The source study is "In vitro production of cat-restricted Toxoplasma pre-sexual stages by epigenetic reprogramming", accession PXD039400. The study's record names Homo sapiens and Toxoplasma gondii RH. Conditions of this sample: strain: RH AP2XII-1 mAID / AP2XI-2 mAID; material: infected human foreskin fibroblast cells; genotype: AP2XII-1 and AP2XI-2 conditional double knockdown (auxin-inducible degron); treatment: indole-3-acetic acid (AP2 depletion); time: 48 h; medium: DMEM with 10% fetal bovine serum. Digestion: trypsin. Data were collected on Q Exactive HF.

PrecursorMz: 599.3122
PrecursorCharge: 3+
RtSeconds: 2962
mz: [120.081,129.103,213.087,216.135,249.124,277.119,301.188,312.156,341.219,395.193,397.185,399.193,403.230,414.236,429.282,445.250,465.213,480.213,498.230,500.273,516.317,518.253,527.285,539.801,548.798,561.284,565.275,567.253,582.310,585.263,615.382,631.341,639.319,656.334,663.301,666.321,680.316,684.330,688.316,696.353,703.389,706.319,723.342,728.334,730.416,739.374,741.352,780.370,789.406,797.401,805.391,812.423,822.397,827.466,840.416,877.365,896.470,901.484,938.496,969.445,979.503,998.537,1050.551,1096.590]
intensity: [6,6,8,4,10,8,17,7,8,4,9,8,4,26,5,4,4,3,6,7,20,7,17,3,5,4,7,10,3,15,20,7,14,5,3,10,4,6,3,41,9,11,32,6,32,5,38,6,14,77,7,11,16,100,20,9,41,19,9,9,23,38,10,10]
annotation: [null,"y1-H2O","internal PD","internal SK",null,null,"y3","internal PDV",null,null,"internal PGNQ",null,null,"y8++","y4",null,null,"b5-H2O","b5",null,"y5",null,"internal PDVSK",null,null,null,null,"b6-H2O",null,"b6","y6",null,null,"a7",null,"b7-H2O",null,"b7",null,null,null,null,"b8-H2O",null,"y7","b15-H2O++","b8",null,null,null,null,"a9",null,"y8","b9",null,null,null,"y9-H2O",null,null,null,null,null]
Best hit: TPGNQSVGVEPDVSKPGK
Match probability: 99%
Chemical formula: C76H126N22O28
Theoretical neutral mass: 1794.9112 Da
Protein match: SAG-related sequence protein SRS48Q (TGRH88_038580, A0A7J6JXL1)
Location: 156-173
Protein's organism: Toxoplasma gondii
Residues the ladder does not order: T1-Q5, P16-K18